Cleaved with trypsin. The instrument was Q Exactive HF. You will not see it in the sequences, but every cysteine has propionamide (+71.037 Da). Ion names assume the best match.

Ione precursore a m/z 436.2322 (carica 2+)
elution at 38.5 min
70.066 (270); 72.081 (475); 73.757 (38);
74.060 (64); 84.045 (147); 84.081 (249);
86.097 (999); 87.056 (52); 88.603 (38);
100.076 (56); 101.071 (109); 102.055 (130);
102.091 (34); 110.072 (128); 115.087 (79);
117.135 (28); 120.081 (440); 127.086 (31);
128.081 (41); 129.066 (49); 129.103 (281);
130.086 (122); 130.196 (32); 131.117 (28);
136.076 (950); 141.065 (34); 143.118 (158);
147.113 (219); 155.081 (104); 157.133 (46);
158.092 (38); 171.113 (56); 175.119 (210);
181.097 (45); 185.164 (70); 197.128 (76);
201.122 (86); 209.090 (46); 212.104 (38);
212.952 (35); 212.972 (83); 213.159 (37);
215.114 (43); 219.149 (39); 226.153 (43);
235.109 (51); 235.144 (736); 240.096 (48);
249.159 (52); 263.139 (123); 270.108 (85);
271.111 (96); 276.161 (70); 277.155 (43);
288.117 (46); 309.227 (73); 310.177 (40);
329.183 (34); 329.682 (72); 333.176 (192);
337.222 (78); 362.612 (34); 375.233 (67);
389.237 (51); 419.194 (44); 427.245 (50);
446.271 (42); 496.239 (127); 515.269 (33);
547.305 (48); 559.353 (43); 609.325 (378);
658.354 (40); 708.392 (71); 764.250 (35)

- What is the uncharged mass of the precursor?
  A neutral mass of 870.450 Da follows from (m/z − 1.00728) × 2.

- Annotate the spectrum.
  147.113: y1; 333.176: y3; 496.239: y4; 609.325: y5; 708.392: y6; 263.139: b2; 129.103: y1-H2O; 130.086: y1-NH3; 235.144: a2; 185.164: int. VL-CO; 213.159: int. VL; 249.159: int. LY-CO; 277.155: int. LY; 72.081: imm. V; 84.045: imm. E-H2O; 84.081: imm. K-NH3; 86.097: imm. L/I; 102.055: imm. E; 136.076: imm. Y

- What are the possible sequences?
  YVLYGEK 99%

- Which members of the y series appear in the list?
  y1, y3, y4, y5 and y6.